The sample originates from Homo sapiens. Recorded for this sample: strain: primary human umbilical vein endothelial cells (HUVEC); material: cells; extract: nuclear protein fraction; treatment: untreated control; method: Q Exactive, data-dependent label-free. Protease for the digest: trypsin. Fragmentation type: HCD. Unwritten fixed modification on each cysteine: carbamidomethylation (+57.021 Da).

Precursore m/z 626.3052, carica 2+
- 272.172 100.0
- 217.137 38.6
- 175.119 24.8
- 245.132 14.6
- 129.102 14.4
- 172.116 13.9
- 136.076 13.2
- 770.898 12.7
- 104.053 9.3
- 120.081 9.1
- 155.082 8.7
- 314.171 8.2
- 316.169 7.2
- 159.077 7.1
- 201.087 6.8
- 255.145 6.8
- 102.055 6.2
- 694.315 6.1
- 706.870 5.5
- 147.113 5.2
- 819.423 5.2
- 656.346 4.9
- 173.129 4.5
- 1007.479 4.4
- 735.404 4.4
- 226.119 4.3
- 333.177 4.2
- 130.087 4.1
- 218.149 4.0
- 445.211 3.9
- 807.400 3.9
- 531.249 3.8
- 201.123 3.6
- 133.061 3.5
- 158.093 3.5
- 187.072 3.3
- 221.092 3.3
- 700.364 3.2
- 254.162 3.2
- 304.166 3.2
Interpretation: MLAELYGSDPR (firm)
Matched intensity: 67%; Species: Homo sapiens; Measured neutral mass: 1250.596 Da; Residues whose order the peaks leave open: M1-L2, G7-D9
Peak labels: [(102.055, "imm(E)"), (104.053, "imm(M)"), (136.076, "imm(Y)"), (158.093, "y1-NH3"), (175.119, "y1"), (201.087, "internal-AE"), (217.137, "a2"), (221.092, "internal-YG"), (245.132, "b2"), (254.162, "y2-H2O"), (255.145, "y2-NH3"), (272.172, "y2"), (314.171, "internal-LAE"), (316.169, "b3"), (445.211, "b4"), (531.249, "y5"), (694.315, "y6"), (807.400, "y7"), (1007.479, "y9")]